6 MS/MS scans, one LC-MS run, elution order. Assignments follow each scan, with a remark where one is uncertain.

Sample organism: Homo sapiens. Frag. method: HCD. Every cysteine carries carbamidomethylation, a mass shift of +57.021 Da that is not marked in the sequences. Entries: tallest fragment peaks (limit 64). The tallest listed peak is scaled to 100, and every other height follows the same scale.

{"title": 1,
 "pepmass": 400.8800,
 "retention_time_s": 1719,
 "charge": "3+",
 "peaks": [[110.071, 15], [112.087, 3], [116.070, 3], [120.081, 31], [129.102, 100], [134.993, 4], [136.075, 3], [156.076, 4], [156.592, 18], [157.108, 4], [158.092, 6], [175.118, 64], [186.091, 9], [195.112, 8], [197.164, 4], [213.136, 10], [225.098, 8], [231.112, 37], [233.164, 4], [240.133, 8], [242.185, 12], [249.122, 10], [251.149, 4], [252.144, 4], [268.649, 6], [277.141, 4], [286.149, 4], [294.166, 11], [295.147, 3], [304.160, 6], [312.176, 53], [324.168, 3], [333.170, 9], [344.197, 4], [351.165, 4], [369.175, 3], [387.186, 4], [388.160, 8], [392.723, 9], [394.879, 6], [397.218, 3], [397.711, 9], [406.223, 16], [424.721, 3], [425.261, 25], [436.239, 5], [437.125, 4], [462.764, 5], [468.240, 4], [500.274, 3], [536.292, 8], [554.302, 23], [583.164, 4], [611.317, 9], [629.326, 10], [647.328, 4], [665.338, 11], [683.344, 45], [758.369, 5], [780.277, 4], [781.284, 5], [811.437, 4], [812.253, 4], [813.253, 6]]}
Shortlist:
  EFLKEELHR - highly likely
Peak assignments:
* 175.118 = y1 +R
* 312.176 = y2 +H
* 156.592 = y2 2+
* 425.261 = y3 +L
* 213.136 = y3 2+
* 554.302 = y4 +E
* 683.344 = y5 +E
* 811.437 = y6 +K
* 406.223 = y6 2+
* 462.764 = y7 2+ +L
* 157.108 = y1-H2O
* 158.092 = y1-NH3
* 294.166 = y2-H2O
* 295.147 = y2-NH3
* 536.292 = y4-H2O
* 268.649 = y4-H2O 2+
* 665.338 = y5-H2O
* 333.170 = y5-H2O 2+
* 397.218 = y6-H2O 2+
* 397.711 = y6-NH3 2+
* 629.326 = b5-H2O
* 758.369 = b6-H2O
* 249.122 = a2
* 394.879 = parent-H2O 3+
* 242.185 = internal LK
* 251.149 = internal LH
* 369.175 = internal KEE-H2O
* 387.186 = internal KEE
* 110.071 = H immonium
* 112.087 = R-NH3 immonium
* 120.081 = F immonium

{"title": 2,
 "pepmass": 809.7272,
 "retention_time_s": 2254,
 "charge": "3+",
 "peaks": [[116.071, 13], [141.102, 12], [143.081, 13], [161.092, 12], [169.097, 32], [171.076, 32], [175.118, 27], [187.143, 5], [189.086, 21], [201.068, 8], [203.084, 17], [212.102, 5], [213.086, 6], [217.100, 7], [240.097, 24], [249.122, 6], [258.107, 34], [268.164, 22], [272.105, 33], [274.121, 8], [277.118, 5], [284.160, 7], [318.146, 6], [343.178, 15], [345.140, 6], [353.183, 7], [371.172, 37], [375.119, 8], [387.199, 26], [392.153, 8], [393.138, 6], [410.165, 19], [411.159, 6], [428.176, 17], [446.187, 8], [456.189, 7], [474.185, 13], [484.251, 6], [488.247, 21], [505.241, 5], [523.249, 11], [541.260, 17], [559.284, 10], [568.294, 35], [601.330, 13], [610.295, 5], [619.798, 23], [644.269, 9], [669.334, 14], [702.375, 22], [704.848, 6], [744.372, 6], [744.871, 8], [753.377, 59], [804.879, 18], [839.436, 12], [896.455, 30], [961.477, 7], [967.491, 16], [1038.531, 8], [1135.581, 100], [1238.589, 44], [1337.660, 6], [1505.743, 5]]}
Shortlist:
  KSTSSTLCPAVCPAAGHTLTPDR - highly likely
Peak assignments:
* 175.118 = y1 +R
* 387.199 = y3 +PD
* 488.247 = y4 +T
* 601.330 = y5 +L
* 702.375 = y6 +T
* 839.436 = y7 +H
* 896.455 = y8 +G
* 967.491 = y9 +A
* 484.251 = y9 2+
* 1038.531 = y10 +A
* 1135.581 = y11 +P
* 568.294 = y11 2+
* 343.178 = y6-NH3 2+
* 559.284 = y11-H2O 2+
* 268.164 = internal PAV
* 371.172 = internal LCP

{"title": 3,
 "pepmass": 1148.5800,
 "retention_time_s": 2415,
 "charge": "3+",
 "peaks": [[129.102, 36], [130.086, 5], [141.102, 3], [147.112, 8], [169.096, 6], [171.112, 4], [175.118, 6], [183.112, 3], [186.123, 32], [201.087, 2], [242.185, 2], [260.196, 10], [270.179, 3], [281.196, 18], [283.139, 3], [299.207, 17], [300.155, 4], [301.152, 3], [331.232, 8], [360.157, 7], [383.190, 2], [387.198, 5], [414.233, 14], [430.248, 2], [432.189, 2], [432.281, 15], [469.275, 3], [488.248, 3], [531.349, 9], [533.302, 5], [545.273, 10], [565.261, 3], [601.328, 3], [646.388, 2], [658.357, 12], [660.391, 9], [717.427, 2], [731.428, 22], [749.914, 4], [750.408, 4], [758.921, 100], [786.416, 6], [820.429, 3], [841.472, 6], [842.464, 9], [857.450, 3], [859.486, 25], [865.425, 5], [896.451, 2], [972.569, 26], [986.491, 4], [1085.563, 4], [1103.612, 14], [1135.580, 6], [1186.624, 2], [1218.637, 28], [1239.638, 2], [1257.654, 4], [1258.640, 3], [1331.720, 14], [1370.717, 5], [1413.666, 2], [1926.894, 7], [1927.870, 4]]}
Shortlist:
  EEGETNVTIQLWDSEGRQERLIEEIKNVK with an M+1 precursor - less likely
  EEGETN[Deamidated]VTIQLWDSEGRQERLIEEIKNVK - less likely
  EEGETNVTIQLWDSEGRQ[Deamidated]ERLIEEIKNVK - less likely
  EEGETNVTIQ[Deamidated]LWDSEGRQERLIEEIKNVK - less likely
Peak assignments (best match):
* 147.112 = y1 +K
* 859.486 = y7
* 430.248 = y7 2+
* 972.569 = y8 +I
* 129.102 = y1-H2O
* 130.086 = y1-NH3
* 841.472 = y7-H2O
* 842.464 = y7-NH3
* 1926.894 = b17-H2O
* 1927.870 = b17-NH3

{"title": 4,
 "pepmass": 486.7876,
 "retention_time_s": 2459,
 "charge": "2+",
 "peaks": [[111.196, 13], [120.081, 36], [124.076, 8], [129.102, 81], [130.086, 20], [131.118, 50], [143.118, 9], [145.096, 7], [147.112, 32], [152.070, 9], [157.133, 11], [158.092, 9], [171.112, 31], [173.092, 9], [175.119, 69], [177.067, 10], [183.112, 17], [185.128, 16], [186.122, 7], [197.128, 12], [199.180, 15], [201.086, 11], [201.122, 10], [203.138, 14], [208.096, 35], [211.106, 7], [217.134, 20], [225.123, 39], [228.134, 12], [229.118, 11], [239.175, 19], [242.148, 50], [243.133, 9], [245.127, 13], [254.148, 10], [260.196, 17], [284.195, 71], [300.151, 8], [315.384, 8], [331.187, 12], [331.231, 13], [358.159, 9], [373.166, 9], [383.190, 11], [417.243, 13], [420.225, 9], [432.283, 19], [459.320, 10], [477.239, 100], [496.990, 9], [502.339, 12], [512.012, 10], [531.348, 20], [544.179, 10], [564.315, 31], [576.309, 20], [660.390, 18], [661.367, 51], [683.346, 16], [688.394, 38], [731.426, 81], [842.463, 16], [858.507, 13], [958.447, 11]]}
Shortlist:
  LQAEVTALK - almost certain
Peak assignments:
* 147.112 = y1 +K
* 260.196 = y2 +L
* 331.231 = y3 +A
* 432.283 = y4 +T
* 531.348 = y5 +V
* 660.390 = y6 +E
* 731.426 = y7 +A
* 242.148 = b2 +LQ
* 129.102 = y1-H2O
* 130.086 = y1-NH3
* 842.463 = y8-NH3
* 225.123 = b2-NH3

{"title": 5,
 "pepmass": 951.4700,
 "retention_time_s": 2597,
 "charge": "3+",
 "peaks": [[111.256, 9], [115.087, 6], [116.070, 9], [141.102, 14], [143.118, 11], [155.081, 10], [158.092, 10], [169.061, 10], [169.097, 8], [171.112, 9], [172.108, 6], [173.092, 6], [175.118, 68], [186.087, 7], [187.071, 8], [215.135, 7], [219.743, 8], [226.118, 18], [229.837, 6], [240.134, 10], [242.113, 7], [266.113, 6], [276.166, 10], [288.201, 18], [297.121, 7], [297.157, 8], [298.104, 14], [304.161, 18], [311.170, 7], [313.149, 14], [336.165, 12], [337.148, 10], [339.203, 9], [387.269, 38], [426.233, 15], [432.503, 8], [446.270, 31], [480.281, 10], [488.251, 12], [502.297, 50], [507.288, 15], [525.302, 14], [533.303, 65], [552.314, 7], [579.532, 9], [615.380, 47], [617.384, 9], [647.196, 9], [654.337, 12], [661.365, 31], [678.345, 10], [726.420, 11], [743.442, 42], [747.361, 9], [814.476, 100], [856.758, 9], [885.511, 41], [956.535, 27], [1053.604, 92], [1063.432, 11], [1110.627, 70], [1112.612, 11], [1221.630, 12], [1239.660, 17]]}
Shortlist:
  SPGALVETSAGEEAQGQEGPAAAQLDVLR with an M+1 precursor - highly likely
Peak assignments:
* 175.118 = y1 +R
* 288.201 = y2 +L
* 387.269 = y3 +V
* 502.297 = y4 +D
* 615.380 = y5 +L
* 743.442 = y6 +Q
* 814.476 = y7 +A
* 885.511 = y8 +A
* 956.535 = y9 +A
* 1053.604 = y10 +P
* 1110.627 = y11 +G
* 1239.660 = y12 +E
* 242.113 = b3 +SPG
* 313.149 = b4 +A
* 426.233 = b5 +L
* 525.302 = b6 +V
* 654.337 = b7 +E
* 158.092 = y1-NH3
* 726.420 = y6-NH3
* 507.288 = b6-H2O
* 141.102 = internal PA-CO
* 155.081 = internal PG
* 169.061 = internal GE-H2O
* 169.097 = internal PA
* 186.087 = internal QG
* 187.071 = internal GE
* 226.118 = internal PGA
* 240.134 = internal PAA
* 311.170 = internal PAAA
* 339.203 = internal PGAL
* 552.314 = internal PAAAQL

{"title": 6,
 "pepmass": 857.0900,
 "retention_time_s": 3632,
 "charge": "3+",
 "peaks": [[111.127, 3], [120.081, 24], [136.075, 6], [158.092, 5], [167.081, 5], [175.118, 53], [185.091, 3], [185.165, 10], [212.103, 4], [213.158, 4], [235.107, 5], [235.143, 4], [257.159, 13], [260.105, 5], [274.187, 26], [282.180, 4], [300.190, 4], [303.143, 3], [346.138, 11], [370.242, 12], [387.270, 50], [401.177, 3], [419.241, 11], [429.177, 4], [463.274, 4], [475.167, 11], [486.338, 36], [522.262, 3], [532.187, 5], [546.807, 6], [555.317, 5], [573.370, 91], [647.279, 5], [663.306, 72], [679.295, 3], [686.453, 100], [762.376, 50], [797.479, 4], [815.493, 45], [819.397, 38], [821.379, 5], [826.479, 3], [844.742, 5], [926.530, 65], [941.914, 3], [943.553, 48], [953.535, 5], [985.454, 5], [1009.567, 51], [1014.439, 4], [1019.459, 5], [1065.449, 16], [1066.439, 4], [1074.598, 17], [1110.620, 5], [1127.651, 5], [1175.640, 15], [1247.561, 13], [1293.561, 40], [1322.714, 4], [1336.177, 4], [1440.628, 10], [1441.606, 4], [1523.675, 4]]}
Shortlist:
  [Acetyl]-YREDVGPCLDFTMQELSVLVR - highly likely
Peak assignments:
* 175.118 = y1 +R
* 274.187 = y2 +V
* 387.270 = y3 +L
* 486.338 = y4 +V
* 573.370 = y5 +S
* 686.453 = y6 +L
* 815.493 = y7 +E
* 943.553 = y8 +Q
* 1074.598 = y9 +M
* 1175.640 = y10 +T
* 1322.714 = y11 +F
* 158.092 = y1-NH3
* 257.159 = y2-NH3
* 370.242 = y3-NH3
* 797.479 = y7-H2O
* 926.530 = y8-NH3
* 463.274 = y8-H2O 2+
* 185.165 = internal VL-CO
* 213.158 = internal VL
* 260.105 = internal MQ
* 282.180 = internal LSV-H2O
* 300.190 = internal LSV
* 401.177 = internal RED
* 120.081 = F immonium
* 136.075 = Y immonium